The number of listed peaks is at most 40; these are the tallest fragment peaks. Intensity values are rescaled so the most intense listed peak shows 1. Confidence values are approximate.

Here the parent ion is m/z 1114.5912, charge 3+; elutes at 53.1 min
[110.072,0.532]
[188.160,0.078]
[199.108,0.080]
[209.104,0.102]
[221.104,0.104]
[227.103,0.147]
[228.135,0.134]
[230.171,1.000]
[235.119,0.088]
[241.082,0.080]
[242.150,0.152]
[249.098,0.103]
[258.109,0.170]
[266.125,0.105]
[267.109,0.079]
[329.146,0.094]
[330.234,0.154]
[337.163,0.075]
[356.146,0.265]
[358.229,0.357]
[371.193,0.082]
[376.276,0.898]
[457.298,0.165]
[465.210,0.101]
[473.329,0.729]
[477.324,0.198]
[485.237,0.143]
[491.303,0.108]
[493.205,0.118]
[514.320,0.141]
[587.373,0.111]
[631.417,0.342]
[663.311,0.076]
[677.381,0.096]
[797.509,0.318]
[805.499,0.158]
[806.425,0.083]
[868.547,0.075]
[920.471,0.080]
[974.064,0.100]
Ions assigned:
110.072,immonium H
230.171,whole tag
329.146,int QAE
330.234,a1
337.163,int AHQ
358.229,b1
376.276,y1
477.324,y2
631.417,y7 2+
805.499,y5
974.064,y13 2+
Top hit: [TMT6plex]-QEAHQQTLDDLQAEEDK[TMT6plex]VNTLTK[TMT6plex] - likely, 75%
Observed mass: 3340.752 Da

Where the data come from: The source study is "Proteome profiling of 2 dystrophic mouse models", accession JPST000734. Material from Mus musculus was analysed. Conditions of this sample: strain: C57BL/6 background; material: tibialis anterior muscle; health: mixed: healthy and Duchenne muscular dystrophy models; multiplexed genotypes: wild type, mdx, mdx52 (3 mice each); fraction: IEF fraction 29. Digested with trypsin. MS instrument: Q Exactive | fragmentation: HCD.